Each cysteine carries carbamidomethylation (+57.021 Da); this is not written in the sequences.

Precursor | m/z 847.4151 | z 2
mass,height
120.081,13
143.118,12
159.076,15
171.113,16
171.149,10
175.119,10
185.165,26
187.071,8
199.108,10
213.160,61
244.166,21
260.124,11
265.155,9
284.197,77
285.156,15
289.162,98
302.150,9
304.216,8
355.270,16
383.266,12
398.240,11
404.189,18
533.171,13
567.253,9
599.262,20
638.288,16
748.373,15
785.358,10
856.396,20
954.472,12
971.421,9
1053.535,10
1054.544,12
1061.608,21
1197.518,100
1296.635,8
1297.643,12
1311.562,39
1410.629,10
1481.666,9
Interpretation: VLAVNPEDAFAYN[Deamidated]NR [0.98]
Matched intensity: 78% | Bond coverage: 12 of 14 | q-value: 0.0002 | Protein: Sll0886 protein (sll0886, Q55362) | Residues: 143-157 | Measured neutral mass: 1692.816 Da | Order not fixed by the main ion series: V1-L2, P6-E7
What each peak is:
* 1197.518 = y10
* 289.162 = y2
* 284.197 = b3
* 213.160 = b2
* 1311.562 = y11
* 185.165 = a2
* 599.262 = y10(2+)
* 856.396 = y7
* 404.189 = y3
* 355.270 = a4
* 638.288 = y5
* 171.113 = AV internal
* 159.076 = DA-CO internal
* 285.156 = AVN internal
* 120.081 = F immonium
* 383.266 = b4
* 143.118 = AV-CO internal
* 398.240 = LAVN internal
* 785.358 = y6
* 1410.629 = y12
* 175.119 = y1
* 567.253 = y4
* 1481.666 = y13
* 971.421 = y8
* 187.071 = DA internal

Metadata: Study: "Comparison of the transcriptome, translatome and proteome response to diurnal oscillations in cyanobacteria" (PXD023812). The sample comes from Synechocystis sp. PCC 6803 substr. GT-I. Sample details: strain: PCC 6803 substrain GT-I; material: cells; medium: BG-11; setting: turbidostat photobioreactor, artificial day-night light regime, 7% CO2. The proteins were cleaved with trypsin. The fragmentation method was HCD, and the measurements were made on Q Exactive HF.